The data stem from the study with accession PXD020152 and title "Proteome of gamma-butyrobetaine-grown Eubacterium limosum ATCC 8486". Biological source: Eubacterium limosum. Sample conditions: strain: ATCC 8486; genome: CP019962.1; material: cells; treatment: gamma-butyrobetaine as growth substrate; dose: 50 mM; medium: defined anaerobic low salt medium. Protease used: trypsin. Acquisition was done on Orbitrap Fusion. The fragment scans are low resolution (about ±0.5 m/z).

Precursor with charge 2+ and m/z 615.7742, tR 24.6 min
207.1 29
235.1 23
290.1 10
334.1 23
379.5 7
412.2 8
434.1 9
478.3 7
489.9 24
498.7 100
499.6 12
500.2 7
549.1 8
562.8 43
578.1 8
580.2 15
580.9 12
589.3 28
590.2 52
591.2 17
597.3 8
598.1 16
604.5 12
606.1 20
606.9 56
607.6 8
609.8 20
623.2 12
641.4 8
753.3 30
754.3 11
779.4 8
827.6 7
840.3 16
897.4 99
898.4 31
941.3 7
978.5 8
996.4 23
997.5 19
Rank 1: SFVGSYGQDDR
Match confidence: confident
PTMs: none; Mass error: +2.1 ppm; Cleavages seen: 6 of 10; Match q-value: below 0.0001; Order taken from the database: S1-F2, G7-D9, D10-R11
Ions assigned: a2 = 207.1; b2 = 235.1; y2 = 290.1; b3 = 334.1; b5 = 478.3; y9^2 = 498.7; y5 = 590.2; y5 isotope = 591.2; parent-H2O^2 = 606.9; b6-H2O = 623.2; y6 = 753.3; y6 isotope = 754.3; y7 = 840.3; y8 = 897.4; y8 isotope = 898.4; b9 = 941.3; y9-H2O = 978.5; y9 = 996.4